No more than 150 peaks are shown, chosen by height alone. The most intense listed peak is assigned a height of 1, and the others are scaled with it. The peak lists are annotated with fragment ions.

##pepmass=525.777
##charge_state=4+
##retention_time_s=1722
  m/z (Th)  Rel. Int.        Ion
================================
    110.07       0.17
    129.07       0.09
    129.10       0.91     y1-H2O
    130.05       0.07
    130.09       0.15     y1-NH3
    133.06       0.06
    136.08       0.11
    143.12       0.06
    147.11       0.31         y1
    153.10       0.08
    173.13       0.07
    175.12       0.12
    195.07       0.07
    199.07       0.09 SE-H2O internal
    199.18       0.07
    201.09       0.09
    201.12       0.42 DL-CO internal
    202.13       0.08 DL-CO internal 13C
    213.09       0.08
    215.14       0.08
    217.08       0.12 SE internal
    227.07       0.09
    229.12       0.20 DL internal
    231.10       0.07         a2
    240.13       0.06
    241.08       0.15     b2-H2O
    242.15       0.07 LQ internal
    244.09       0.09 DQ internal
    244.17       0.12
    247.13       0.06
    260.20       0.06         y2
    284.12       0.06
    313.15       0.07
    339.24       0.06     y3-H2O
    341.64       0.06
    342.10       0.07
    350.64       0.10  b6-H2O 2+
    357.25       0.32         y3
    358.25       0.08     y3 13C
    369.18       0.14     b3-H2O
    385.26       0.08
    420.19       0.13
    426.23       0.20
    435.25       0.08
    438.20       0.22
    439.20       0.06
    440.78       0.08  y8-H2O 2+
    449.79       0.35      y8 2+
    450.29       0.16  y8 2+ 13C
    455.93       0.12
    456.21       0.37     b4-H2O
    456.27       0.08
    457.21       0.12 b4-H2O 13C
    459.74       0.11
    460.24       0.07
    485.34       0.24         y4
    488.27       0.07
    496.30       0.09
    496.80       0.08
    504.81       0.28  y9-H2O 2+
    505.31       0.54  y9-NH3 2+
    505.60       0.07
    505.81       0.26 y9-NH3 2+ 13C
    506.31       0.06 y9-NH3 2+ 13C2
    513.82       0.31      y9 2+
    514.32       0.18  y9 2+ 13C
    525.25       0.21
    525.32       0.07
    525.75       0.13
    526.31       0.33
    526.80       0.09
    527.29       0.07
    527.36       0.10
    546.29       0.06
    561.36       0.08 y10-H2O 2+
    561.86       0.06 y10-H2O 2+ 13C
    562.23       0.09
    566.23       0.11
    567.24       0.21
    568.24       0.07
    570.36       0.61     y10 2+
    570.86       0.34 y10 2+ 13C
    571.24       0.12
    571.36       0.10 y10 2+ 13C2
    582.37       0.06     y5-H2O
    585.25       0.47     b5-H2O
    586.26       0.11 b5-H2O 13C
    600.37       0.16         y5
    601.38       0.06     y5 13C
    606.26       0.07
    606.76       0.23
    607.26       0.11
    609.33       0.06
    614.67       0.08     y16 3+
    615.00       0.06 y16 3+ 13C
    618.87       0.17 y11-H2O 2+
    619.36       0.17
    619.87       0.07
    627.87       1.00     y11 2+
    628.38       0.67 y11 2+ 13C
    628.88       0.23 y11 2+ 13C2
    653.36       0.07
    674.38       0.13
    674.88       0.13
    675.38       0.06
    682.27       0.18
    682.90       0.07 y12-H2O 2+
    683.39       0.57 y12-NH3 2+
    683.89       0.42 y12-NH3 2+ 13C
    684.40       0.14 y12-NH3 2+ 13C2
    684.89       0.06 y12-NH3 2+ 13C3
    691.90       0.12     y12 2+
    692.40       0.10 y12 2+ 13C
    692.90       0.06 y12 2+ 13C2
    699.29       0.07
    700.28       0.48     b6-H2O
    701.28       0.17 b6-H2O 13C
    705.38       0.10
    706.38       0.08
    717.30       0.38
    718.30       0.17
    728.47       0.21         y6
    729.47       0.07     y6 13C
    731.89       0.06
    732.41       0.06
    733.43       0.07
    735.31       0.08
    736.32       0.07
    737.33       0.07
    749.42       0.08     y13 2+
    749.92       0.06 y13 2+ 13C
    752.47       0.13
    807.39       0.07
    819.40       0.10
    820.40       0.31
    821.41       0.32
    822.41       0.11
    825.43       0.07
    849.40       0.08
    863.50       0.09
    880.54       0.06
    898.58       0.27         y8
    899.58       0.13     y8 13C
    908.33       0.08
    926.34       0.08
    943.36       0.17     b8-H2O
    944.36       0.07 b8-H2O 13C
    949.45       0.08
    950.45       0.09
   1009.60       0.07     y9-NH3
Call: EEKSEDQDLQGLKDKPLK
Chance of being right: 0.99
Formula: C89H150N24O34
Explained intensity: 61%
Cleavages seen: 13 of 17
Observed mass: 2099.079 Da
Order not fixed by the main ion series: K3-E5, G11-L12

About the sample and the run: Taxon: Homo sapiens. The digestion used trypsin. Precursors were fragmented using HCD.